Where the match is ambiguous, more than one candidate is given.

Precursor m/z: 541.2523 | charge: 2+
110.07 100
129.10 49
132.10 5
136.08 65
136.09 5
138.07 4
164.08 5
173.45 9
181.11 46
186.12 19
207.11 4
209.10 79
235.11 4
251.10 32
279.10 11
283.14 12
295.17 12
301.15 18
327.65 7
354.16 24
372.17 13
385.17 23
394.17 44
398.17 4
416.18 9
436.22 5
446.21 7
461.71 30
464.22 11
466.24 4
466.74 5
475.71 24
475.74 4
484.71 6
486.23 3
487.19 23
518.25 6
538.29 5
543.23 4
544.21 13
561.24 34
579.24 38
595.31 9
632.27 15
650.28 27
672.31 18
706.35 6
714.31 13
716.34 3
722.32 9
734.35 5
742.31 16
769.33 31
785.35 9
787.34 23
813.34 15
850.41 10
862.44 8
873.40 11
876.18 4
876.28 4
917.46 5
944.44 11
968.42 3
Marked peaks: 132.10 y_1 +I, 295.17 y_2 +Y, 538.29 y_4 +KD, 595.31 y_5 +G, 873.40 y_7 +YD, 944.44 y_8 +A, 209.10 b_2 +HA, 372.17 b_3 +Y, 487.19 b_4 +D, 544.21 b_5 +G, 672.31 b_6 +K, 787.34 b_7 +D, 394.17 b_7 2+, 475.71 b_8 2+ +Y, 354.16 b_3-H2O, 327.65 b_6-H2O 2+, 769.33 b_7-H2O, 385.17 b_7-H2O 2+, 181.11 a_2, 186.12 int. GK, 207.11 int. AY-CO, 235.11 int. AY, 251.10 int. YD-CO, 279.10 int. YD, 301.15 int. DGK, 416.18 int. DGKD, 464.22 int. YDGK, 110.07 imm H, 136.08 imm Y
Proposed sequence: HAYDGKDYI
Probability correct: 0.99
Formula: C49H68N12O16; Monoisotopic mass: 1080.4876 Da; Bond coverage: 8 of 8; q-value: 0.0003; Observed mass: 1080.490 Da; Order not shown by the fragments: none

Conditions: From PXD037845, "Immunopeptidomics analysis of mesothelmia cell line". Source organism: Homo sapiens. Digestion enzyme: none used. The instrument used was Orbitrap Fusion.